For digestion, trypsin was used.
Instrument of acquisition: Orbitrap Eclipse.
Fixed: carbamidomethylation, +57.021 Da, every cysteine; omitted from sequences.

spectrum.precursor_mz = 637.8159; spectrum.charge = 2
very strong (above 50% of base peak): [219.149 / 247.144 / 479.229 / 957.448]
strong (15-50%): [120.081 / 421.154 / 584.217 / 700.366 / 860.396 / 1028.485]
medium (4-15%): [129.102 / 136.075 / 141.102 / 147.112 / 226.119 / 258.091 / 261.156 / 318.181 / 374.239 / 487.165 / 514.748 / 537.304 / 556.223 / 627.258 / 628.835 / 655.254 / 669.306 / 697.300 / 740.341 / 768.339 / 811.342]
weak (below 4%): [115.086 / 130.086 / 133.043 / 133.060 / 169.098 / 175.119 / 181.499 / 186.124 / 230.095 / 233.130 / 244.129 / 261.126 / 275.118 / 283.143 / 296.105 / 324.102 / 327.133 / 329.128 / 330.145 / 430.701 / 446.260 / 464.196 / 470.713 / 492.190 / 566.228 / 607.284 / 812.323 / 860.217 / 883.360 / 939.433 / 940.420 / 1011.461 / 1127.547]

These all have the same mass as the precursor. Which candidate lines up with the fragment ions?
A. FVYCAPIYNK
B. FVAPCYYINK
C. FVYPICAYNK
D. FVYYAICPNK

Choose B, FVAPCYYINK.

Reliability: 0.99
Fragment matches: 147.112 [y1]; 261.156 [y2]; 374.239 [y3]; 537.304 [y4]; 700.366 [y5]; 860.396 [y6]; 430.701 [y6++]; 957.448 [y7]; 479.229 [y7++]; 1028.485 [y8]; 514.748 [y8++]; 1127.547 [y9]; 247.144 [b2]; 318.181 [b3]; 129.102 [y1-H2O]; 130.086 [y1-NH3]; 244.129 [y2-NH3]; 940.420 [y7-NH3]; 470.713 [y7-NH3++]; 1011.461 [y8-NH3]; 219.149 [a2]; 141.102 [int(AP-CO)]; 169.098 [int(AP)]; 230.095 [int(PC-CO)]; 258.091 [int(PC)]; 296.105 [int(CY-CO)]; 324.102 [int(CY)]; 327.133 [int(YY)]; 329.128 [int(APC)]; 421.154 [int(PCY)]; 487.165 [int(CYY)]; 492.190 [int(APCY)]; 584.217 [int(PCYY)]; 697.300 [int(PCYYI)]; 811.342 [int(PCYYIN)]; 120.081 [imm(F)]; 133.043 [imm(C(cam))]; 136.075 [imm(Y)]